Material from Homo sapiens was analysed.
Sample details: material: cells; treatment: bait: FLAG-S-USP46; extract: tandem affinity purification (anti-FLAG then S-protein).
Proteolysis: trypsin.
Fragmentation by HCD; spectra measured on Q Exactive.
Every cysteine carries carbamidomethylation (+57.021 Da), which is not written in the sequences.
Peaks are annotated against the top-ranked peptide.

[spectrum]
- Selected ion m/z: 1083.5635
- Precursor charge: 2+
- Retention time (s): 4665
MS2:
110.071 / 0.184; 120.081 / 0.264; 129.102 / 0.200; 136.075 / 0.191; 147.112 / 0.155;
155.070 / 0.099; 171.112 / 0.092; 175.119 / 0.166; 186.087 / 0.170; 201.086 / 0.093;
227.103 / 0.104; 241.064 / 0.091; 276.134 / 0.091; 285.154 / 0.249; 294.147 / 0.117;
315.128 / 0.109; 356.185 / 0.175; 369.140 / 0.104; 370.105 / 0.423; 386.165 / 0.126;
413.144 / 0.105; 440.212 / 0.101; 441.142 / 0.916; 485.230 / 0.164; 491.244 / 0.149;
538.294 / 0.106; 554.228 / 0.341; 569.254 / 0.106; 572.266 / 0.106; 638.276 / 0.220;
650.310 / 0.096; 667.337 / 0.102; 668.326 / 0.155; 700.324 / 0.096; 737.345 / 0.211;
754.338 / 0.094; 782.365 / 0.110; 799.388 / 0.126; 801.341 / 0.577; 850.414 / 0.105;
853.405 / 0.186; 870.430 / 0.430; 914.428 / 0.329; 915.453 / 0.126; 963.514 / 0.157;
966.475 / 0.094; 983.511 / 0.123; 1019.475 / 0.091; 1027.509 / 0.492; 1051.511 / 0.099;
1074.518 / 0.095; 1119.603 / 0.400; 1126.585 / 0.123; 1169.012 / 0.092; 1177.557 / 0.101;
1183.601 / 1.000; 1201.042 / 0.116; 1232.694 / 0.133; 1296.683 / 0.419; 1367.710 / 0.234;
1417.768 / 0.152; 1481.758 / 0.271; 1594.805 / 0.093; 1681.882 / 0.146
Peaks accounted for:
147.112: y1 +K
491.244: y4 +DQT
638.276: y5 +M[Oxidation]
801.341: y6 +Y
914.428: y7 +I
1027.509: y8 +L
1126.585: y9 +V
1183.601: y10 +G
1296.683: y11 +I
1367.710: y12 +A
1481.758: y13 +N
1681.882: y15 +SL
171.112: b2 +VA
285.154: b3 +N
485.230: b5 +AE
572.266: b6 +S
799.388: b8 +LN
870.430: b9 +A
983.511: b10 +I
129.102: y1-H2O
737.345: y6-CH4SO
963.514: y8-CH4SO
1119.603: y10-CH4SO
1417.768: y13-CH4SO
667.337: b7-H2O
668.326: b7-NH3
782.365: b8-NH3
853.405: b9-NH3
966.475: b10-NH3
186.087: AN internal
201.086: AE internal
315.128: NAE internal
386.165: ANAE internal
136.075: imm Y
Proposed peptide: VANAESLNAIGVLIYM[Oxidation]DQTK 99%
Modifications: oxidation on M16
Precursor error: +4.0 ppm
Backbone bonds with an ion: 15 of 19
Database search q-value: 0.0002
From protein: Transferrin receptor protein 1 (TFRC, P02786)
Protein positions: 268-287
Organism: Homo sapiens
Precursor neutral mass: 2165.112 Da
Order not fixed by the main ion series: V1-A2, A4-E5, D17-T19